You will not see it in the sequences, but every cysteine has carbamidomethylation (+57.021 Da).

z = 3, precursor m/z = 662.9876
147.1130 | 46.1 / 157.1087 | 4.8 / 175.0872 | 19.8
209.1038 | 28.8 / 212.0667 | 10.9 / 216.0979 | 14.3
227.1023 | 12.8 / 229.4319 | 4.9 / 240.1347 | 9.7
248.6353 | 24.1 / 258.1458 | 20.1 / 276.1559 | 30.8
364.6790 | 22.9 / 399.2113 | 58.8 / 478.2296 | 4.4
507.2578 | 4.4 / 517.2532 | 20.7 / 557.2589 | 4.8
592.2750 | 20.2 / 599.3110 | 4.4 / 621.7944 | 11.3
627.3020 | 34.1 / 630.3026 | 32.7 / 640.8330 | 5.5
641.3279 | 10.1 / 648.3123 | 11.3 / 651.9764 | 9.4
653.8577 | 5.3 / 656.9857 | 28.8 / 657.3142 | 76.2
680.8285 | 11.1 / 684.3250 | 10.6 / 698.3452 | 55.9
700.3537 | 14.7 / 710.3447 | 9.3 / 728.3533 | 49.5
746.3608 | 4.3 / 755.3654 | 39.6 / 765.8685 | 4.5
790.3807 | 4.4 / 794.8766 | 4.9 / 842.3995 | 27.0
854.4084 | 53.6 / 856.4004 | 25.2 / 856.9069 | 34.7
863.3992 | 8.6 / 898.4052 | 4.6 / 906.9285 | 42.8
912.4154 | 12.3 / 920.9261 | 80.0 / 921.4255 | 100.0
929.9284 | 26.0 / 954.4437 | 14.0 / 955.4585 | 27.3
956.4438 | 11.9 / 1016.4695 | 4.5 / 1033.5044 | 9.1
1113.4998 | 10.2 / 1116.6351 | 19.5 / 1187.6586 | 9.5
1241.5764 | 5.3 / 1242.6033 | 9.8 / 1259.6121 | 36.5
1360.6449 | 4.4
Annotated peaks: y1 = 147.1130; y2 = 276.1559; y3 = 478.2296; y4 = 592.2750; y6 = 863.3992; y8 = 1033.5044; y8^2 = 517.2532; y10 = 1259.6121; y10^2 = 630.3026; y11 = 1360.6449; y11^2 = 680.8285; y12^2 = 746.3608; y13^2 = 794.8766; b3 = 399.2113; b4^2 = 248.6353; b5 = 627.3020; b6 = 728.3533; b6^2 = 364.6790; b8 = 954.4437; b11^2 = 640.8330; b12^2 = 698.3452; b13^2 = 755.3654; b14^2 = 856.4004; b15^2 = 920.9261; y2-H2O = 258.1458; y8-NH3 = 1016.4695; y10-H2O = 1241.5764; y10-NH3^2 = 621.7944; y15-H2O^2 = 906.9285; b6-H2O = 710.3447; b15-NH3^2 = 912.4154; a5 = 599.3110; a6 = 700.3537; p-H2O^3 = 656.9857; p-NH3^3 = 657.3142; int. PE = 227.1023; b14^2 iso1 = 856.9069; b15^2 iso1 = 921.4255
Sequence: RNQPMTPEAVRDNW(ox)EK [90%]
Calculated mass: 1985.9378 Da | Precursor mass error: +1.6 ppm | Intensity explained: 74% | Bonds covered: 11 of 15 | Species: Mus musculus | Neutral mass: 1985.941 Da | Order taken from the database: R1-Q3, P7-E8, A9-V10

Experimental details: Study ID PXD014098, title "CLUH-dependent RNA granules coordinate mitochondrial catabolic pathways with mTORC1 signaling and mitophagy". Organism of origin: Mus musculus. The study asks how the mRNA-binding protein CLUH organises mitochondrial metabolism in liver cells in response to nutrients. Label-free proteomics compared primary hepatocytes from liver-specific Cluh knockout mice and wild-type littermates, under basal glucose-rich medium and after 2 h of HBSS starvation. Conditions of this sample: material: primary hepatocytes; genotype: liver-specific Cluh knockout. Peptides were produced with trypsin as the protease. Instrument and fragmentation method: Q Exactive, HCD.